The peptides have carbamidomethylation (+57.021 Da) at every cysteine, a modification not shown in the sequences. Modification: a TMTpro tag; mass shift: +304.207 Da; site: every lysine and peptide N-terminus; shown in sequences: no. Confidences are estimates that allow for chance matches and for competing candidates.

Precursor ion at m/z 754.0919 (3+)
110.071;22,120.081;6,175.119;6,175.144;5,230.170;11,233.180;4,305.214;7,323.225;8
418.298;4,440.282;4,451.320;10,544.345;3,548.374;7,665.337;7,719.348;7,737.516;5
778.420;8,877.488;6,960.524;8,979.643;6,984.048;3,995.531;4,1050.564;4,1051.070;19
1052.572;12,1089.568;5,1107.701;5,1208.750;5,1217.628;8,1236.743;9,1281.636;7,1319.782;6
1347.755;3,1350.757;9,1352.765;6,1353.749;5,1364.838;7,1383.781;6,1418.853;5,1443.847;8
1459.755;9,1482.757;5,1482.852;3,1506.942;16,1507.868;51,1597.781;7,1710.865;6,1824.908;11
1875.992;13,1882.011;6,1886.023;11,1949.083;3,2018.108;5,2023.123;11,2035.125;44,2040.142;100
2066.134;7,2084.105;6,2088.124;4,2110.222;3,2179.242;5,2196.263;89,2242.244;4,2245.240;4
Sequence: KLEQEM(ox)VLSQAFGR
Probability: 90%
Modified residues: oxidation on M6
Chemical formula: C87[13C]14H168N22[15N]4O29S
Mass error: -0.2 ppm
Explained intensity: 18%
Backbone bonds with an ion: 8 of 13
From protein: Diacylglycerol lipase-alpha (Dagla, Q5YLM1)
Order not fixed by the main ion series: L2-E3, S9-G13
Peaks accounted for:
110.071;22 ?,120.081;6 immonium F,175.119;6 y1,175.144;5 ?,230.170;11 ?,233.180;4 ?,305.214;7 intact tag,323.225;8 ?
418.298;4 ?,440.282;4 ?,451.320;10 ?,544.345;3 ?,548.374;7 ?,665.337;7 y6,719.348;7 ?,737.516;5 b1
778.420;8 y7,877.488;6 y8,960.524;8 y9-CH4SO,979.643;6 b3,984.048;3 ?,995.531;4 ?,1050.564;4 ?,1051.070;19 ?
1052.572;12 ?,1089.568;5 y10-CH4SO,1107.701;5 b4,1208.750;5 a5,1217.628;8 y11-CH4SO,1236.743;9 b5,1281.636;7 y11,1319.782;6 b6-CH4SO
1347.755;3 ?,1350.757;9 ?,1352.765;6 ?,1353.749;5 ?,1364.838;7 ?,1383.781;6 b6,1418.853;5 b7-CH4SO,1443.847;8 ?
1459.755;9 y13-CH4SO,1482.757;5 ?,1482.852;3 b7,1506.942;16 ?,1507.868;51 ?,1597.781;7 ?,1710.865;6 ?,1824.908;11 ?
1875.992;13 ?,1882.011;6 ?,1886.023;11 ?,1949.083;3 ?,2018.108;5 ?,2023.123;11 ?,2035.125;44 ?,2040.142;100 ?
2066.134;7 ?,2084.105;6 ?,2088.124;4 ?,2110.222;3 ?,2179.242;5 ?,2196.263;89 ?,2242.244;4 ?,2245.240;4 ?

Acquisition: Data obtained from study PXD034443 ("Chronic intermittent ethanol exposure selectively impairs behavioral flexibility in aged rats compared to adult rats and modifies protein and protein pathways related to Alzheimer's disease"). Organism(s): Rattus norvegicus. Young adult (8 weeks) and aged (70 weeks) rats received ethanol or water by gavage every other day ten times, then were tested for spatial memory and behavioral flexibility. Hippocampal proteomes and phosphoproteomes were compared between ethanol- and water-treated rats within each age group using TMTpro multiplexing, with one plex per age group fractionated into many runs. The protease here was trypsin. Note that the instrument was Q Exactive HF.